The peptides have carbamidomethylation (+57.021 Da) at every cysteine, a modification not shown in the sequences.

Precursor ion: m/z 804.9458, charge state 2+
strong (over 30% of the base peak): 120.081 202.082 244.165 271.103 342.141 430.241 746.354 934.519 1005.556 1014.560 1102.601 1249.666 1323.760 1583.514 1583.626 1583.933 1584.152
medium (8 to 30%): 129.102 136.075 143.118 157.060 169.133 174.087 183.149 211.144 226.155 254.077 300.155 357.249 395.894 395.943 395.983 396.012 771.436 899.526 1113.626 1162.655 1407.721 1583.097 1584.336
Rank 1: DGLPLVDKDLIPASR
Confidence: fairly high, 90%
Alternative assignments: none
PTMs: none | Molecular formula: C71H121N19O23 | Error: -7.0 ppm | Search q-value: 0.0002 | From protein: NADH dehydrogenase [ubiquinone] 1 beta subcomplex subunit 11, mitochondrial (G4LZR0) | Location: 135-149 | Neutral mass: 1607.877 Da | Order taken from the database: D1-L3, P4-L5, D9-I11, P12-R15
Marked peaks: 430.241: y4 | 771.436: y7 | 899.526: y8 | 1014.560: y9 | 1113.626: y10 | 1323.760: y12

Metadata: Sample species: Schistosoma mansoni. Conditions of this sample: material: esophageal fragment of adult worm; time: adult, 45 days after mouse infection. Protease for the digest: trypsin. Instrument: Q Exactive HF.